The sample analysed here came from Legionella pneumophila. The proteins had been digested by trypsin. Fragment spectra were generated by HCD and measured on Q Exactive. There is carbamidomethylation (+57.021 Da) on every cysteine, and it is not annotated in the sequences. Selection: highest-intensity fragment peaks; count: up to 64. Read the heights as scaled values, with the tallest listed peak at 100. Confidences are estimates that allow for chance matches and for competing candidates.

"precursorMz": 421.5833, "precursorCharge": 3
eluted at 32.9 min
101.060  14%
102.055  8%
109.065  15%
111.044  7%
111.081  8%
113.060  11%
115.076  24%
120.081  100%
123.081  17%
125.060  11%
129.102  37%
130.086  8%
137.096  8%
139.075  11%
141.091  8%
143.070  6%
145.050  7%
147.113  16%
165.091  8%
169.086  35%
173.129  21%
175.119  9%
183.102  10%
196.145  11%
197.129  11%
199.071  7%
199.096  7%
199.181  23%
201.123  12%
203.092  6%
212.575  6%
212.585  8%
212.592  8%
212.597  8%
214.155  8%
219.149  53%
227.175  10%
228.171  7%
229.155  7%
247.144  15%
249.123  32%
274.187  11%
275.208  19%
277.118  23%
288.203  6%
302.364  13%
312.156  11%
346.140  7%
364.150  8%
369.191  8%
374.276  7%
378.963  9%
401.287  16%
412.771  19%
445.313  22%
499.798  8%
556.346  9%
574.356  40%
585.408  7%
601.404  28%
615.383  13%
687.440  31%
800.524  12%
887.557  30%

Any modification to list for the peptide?
No modification to report.

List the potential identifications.
VFESLIEAVKK
Confidence: high, 99%

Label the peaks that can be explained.
102.055	Imm-E
120.081	Imm-F
129.102	y1-18
130.086	y1-17
147.113	y1
219.149	a2
247.144	b2
275.208	y2
346.140	int(FES-18)
364.150	int(FES)
374.276	y3
445.313	y4
499.798	y9-18^2+
556.346	y5-18
574.356	y5
687.440	y6
800.524	y7
887.557	y8

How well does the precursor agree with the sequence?
The calculated value is m/z 421.5833, and the resulting error is -0.1 ppm.

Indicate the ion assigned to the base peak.
Identity of m/z 120.081: Imm-F - the immonium ion of phenylalanine.